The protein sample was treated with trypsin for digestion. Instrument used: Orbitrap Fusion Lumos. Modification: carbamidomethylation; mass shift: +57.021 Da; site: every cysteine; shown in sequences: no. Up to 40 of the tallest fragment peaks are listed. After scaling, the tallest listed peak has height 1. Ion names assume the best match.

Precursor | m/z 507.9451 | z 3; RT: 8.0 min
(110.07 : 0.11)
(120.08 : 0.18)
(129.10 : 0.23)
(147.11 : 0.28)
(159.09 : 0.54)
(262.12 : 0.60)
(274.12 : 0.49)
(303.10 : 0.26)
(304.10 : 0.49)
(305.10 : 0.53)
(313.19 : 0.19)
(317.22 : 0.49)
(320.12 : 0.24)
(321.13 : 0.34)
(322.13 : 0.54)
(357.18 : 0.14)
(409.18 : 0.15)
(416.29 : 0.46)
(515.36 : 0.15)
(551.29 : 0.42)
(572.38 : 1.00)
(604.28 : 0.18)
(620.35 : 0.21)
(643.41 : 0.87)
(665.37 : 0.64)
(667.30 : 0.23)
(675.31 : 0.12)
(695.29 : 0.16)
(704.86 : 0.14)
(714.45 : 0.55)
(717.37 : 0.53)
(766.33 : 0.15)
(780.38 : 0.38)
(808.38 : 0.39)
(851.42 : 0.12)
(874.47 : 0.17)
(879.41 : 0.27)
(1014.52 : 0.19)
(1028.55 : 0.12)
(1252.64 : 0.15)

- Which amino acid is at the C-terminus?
  Lysine, symbol K.

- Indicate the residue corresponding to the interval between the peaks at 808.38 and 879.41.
  Observed difference: 71.03. Matching residue: alanine (A). Residue mass: 71.04.

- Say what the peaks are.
  y1 +K	147.11
y3 +GI	317.22
y4 +V	416.29
y5 +V	515.36
y6 +G	572.38
y7 +A	643.41
y8 +A	714.45
y9 +C	874.47
y11 +GP	1028.55
y13 +HS	1252.64
y15^2+ +GV	704.86
b6	551.29
b8 +PC	808.38
b9 +A	879.41
y1-H2O	129.10
a8	780.38
a9	851.42
internal GVVG	313.19
imm. H	110.07

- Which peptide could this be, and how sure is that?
  1) IGVHSGPCAAGVVGIK (firm)

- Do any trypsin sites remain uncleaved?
  No, none.

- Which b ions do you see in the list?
  b6, b8 and b9.